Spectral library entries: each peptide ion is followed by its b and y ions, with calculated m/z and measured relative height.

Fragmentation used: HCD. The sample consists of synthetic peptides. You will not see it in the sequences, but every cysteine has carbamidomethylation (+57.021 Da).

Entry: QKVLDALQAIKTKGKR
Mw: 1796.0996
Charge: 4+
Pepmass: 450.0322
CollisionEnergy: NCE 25
mz: [175.119,295.193,301.203,328.192,343.889,356.229,359.240,360.235,381.584,384.734,405.263,415.782,437.266,443.605,448.764,451.301,481.300,488.330,514.323,515.330,557.021,571.872,584.340,589.378,607.391,655.377,664.904,717.473,721.446,768.461]
intensity: [30,10,20,40,90,10,60,30,100,40,80,150,10,50,30,720,60,10,120,1000,30,130,20,30,60,120,80,20,20,40]
annotation: ["y1","y5++","y8+++","b6++","y9+++","b3","y6++","y3","y10+++","b7++","y11+++","y7++","b12+++","y12+++","b8++","y8++","y13+++","y4","y14+++","y9++","y15+++","y10++","b5","y5","y11++","b6","y12++","y6","y13++","b7"]

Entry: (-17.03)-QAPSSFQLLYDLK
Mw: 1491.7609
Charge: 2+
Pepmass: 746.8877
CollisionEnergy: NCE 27
mz: [147.113,260.197,280.129,367.161,375.224,454.193,520.295,538.287,601.262,651.371,655.853,729.320,764.455,842.404,892.514,955.488,1039.582,1126.614,1213.646]
intensity: [90,170,90,80,220,50,10,340,40,250,1000,80,220,210,260,50,210,120,80]
annotation: ["y1","y2","b3","b4","y3","b5","y8++","y4","b6","y5","y11++","b7","y6","b8","y7","b9","y8","y9","y10"]

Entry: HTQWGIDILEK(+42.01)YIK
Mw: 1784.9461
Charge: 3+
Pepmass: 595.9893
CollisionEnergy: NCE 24
mz: [147.113,260.197,305.640,362.182,367.172,418.250,419.696,423.260,474.792,476.238,593.366,610.273,682.354,722.408,835.492,838.384,948.576,951.468,1063.603]
intensity: [300,70,80,80,40,240,190,70,40,50,300,490,70,860,1000,940,80,460,400]
annotation: ["y1","y2","b5++","b6++","b3","y6++","b7++","y3","y7++","b8++","y4","b5","b11++","y5","y6","b7","y7","b8","y8"]

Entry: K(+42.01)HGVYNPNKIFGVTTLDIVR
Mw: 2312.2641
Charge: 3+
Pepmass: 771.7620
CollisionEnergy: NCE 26
mz: [175.119,308.172,387.271,464.262,540.783,597.325,627.325,670.859,681.411,716.430,741.368,748.904,786.959,817.478,916.546,952.464,973.568,1003.557,1072.087,1080.558,1120.636,1233.720]
intensity: [30,460,40,40,70,770,120,230,70,110,530,150,140,400,60,210,610,620,40,70,1000,360]
annotation: ["y1","b2","y3","b4","b9++","b10++","b5","b11++","y12++","y6","b6","b13++","y14++","y7","y8","b8","y9","y18++","y19++","b9","y10","y11"]

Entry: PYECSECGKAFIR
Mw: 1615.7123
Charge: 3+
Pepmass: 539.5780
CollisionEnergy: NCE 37
mz: [175.119,261.123,288.203,317.705,346.216,390.166,426.231,435.271,490.753,506.309,534.269,550.197,591.731,614.284,634.404,637.229,678.805,691.425,760.337,851.456,980.498,1067.530,1227.561,1356.604]
intensity: [850,300,190,30,30,180,340,450,90,1000,330,80,20,680,250,40,340,870,270,880,450,660,370,40]
annotation: ["y1","b2","y2","y5++","y6++","b3","y7++","y3","y8++","y4","y9++","b4","b10++","y10++","y5","b5","y11++","y6","y12++","y7","y8","y9","y10","y11"]

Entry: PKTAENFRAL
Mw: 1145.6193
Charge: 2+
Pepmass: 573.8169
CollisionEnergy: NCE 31
mz: [226.155,327.203,359.240,398.240,472.751,506.309,508.270,525.291,620.352,749.394,820.431,921.479,1049.574]
intensity: [340,70,20,30,20,20,30,210,80,120,280,1000,110]
annotation: ["b2","b3","y3","b4","b8++","y4","b9++","y9++","y5","y6","y7","y8","y9"]

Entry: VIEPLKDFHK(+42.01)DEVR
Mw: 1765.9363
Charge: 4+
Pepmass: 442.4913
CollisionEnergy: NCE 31
mz: [175.119,213.160,274.187,342.202,344.685,403.230,405.875,413.214,443.570,475.921,486.749,518.257,544.262,556.630,608.309,664.852,688.362,713.378,777.899,825.421,972.490,1087.517,1215.612,1328.696]
intensity: [100,80,300,10,50,180,10,240,30,760,390,320,220,20,620,400,480,1000,40,160,120,170,60,10]
annotation: ["y1","b2","y2","b3","y5++","y3","y9+++","y6++","y10+++","y11+++","y7++","y4","y8++","y13+++","y9++","y10++","y5","y11++","y12++","y6","y7","y8","y9","y10"]

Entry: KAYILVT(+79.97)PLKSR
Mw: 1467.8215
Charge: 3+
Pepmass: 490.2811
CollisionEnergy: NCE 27
mz: [175.119,200.139,262.151,300.695,363.203,390.246,476.287,497.278,503.330,553.820,589.371,600.383,635.352,670.871,688.439,781.397,880.465,993.549]
intensity: [85,159,171,1000,85,366,232,524,183,305,463,671,585,659,256,98,134,183]
annotation: ["y1","b2","y2","y5++","b3","y3","b4","y8++","y4","y9++","b5","y5","y10++","y11++","b6","y6","y7","y8"]

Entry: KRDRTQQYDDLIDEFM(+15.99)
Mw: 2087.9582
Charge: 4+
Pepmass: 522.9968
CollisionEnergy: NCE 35
mz: [166.053,313.122,393.222,397.867,400.230,436.209,457.252,538.783,557.191,596.297,653.810,670.275,710.352,824.408,888.929]
intensity: [330,240,10,30,10,50,50,20,30,110,1000,20,260,30,20]
annotation: ["y1","y2","b6++","b9+++","b3","b10+++","b7++","b8++","y4","b9++","b10++","y5","b11++","b13++","b14++"]

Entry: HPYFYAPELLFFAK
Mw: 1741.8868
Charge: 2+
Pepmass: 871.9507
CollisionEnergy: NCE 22
mz: [147.113,235.119,365.218,398.182,512.287,545.251,616.311,689.845,708.314,779.351,803.421,964.550,1035.587,1198.651,1345.719,1508.782]
intensity: [20,1000,70,20,20,20,20,50,20,50,410,110,60,70,70,440]
annotation: ["y1","b2","y3","b3","y4","b4","b10++","b11++","b5","b6","y13++","y8","y9","y10","y11","y12"]

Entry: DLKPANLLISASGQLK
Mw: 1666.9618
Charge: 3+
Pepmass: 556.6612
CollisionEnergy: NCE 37
mz: [147.113,229.118,260.197,320.177,357.213,376.719,388.255,445.277,525.303,532.309,533.319,603.346,639.346,690.378,752.430,803.462,865.514,916.546]
intensity: [80,40,170,40,40,60,40,200,90,400,90,340,630,1000,620,540,170,50]
annotation: ["y1","b2","y2","b6++","b3","b7++","y3","y4","b5","y5","b10++","y6","b6","y7","b7","y8","b8","y9"]

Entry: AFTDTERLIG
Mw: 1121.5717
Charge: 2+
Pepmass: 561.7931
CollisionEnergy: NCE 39
mz: [189.123,219.113,320.160,411.193,458.309,587.351,688.399,803.426,821.379,904.473,934.463,1051.542]
intensity: [80,420,160,10,200,140,870,530,240,1000,70,20]
annotation: ["y2","b2","b3","b7++","y4","y5","y6","y7","b7","y8","b8","y9"]